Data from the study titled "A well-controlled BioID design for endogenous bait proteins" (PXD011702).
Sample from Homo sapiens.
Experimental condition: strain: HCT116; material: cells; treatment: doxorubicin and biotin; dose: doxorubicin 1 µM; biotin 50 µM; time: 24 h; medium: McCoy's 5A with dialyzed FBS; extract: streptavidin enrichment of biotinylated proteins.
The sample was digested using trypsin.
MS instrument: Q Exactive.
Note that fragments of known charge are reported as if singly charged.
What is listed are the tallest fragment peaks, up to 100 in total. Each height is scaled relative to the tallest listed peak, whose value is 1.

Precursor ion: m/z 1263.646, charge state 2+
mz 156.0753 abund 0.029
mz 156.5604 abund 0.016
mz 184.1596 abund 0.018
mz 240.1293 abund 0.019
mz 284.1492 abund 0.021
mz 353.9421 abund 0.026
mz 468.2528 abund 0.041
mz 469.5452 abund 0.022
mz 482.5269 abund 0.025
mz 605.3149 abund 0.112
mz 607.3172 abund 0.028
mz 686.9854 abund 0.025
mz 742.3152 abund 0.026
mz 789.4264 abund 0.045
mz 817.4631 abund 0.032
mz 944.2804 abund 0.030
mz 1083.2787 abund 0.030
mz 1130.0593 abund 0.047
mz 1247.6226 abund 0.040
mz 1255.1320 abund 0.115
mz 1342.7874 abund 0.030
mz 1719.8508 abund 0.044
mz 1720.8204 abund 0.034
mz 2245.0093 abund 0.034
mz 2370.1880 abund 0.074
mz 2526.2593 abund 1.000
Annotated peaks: 156.0753 -> y1, 468.2528 -> y4, 605.3149 -> y5, 607.3172 -> b5, 789.4264 -> b7-18, 817.4631 -> y7, 1247.6226 -> y11, 1255.1320 -> precursor-17^2+, 1719.8508 -> y15, 2526.2593 -> precursor
Rank 1: LQVEHTVTEEITDVDLVHAQIH
Match probability: 90%
PTMs: none
Share of listed intensity explained: 76%
Bond coverage: 7 of 21
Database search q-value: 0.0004
Protein match: Pyruvate carboxylase, mitochondrial (PC, P11498)
Measured neutral mass: 2525.277 Da
Specificity: one end was not made by the enzyme